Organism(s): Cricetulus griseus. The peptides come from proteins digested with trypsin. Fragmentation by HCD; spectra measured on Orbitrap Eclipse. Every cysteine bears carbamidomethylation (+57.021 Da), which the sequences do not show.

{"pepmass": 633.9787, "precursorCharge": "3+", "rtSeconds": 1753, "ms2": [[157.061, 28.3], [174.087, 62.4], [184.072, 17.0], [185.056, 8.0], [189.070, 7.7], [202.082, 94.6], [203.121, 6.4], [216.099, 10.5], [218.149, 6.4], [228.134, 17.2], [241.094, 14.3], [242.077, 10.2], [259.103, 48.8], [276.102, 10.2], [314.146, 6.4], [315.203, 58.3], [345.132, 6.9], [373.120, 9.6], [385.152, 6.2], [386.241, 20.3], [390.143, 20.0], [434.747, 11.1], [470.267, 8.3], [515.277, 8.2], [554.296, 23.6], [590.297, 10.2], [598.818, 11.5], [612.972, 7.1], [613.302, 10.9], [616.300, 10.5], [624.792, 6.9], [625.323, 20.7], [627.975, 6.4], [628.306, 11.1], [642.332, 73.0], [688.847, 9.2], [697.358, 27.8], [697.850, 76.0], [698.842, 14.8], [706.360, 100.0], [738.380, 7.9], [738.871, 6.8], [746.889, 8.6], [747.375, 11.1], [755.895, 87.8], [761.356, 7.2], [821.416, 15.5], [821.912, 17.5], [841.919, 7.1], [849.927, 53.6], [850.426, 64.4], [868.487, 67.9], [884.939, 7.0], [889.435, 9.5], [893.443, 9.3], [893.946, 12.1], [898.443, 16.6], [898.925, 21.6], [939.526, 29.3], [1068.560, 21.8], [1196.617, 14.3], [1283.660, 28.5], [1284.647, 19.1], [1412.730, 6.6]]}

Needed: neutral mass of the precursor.
Applying (m/z − 1.00728) × 3 yields 1898.914 Da.

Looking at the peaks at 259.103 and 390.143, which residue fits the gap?
The residue matching the gap of 131.040 is methionine (M), residue mass 131.040.

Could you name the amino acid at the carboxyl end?
K, that is, lysine.

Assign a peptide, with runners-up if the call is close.
NSGMVQSQEAPKQEAPAK (0.99)

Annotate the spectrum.
706.360 y13++ | 202.082 b2+ | 755.895 y14++ | 697.850 y13-NH3++ | 642.332 y12++ | 868.487 y8+ | 850.426 y16++ isotope | 174.087 a2+ | 315.203 y3+ | 849.927 y16++ | 259.103 b3+ | 939.526 y9+ | 1283.660 y12+ | 697.358 y13-H2O++ | 554.296 internal-PKQEA | 1068.560 y10+ | 625.323 y6-H2O+ | 386.241 y4+ | 390.143 b4+ | 821.912 y15++ isotope | 228.134 internal-VQ | 184.072 b2-H2O+ | 821.416 y15++ | 241.094 b3-H2O+ | 1196.617 y11+ | 893.946 y17++ isotope | 598.818 y11++ | 434.747 y8++ | 628.306 parent-NH3+++ | 747.375 y14-NH3++ | 216.099 internal-QS | 242.077 b3-NH3+ | 276.102 internal-SGM | 590.297 y11-NH3++ | 373.120 b4-NH3+ | 893.443 y17++ | 746.889 y14-H2O++ | 470.267 y9++ | 515.277 y5+ | 185.056 b2-NH3+ | 189.070 internal-GM | 627.975 parent-H2O+++ | 218.149 y2+

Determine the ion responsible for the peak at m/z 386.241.
The peak at m/z 386.241 belongs to y4+, i.e. the last 4 residues (APAK), charge 1+.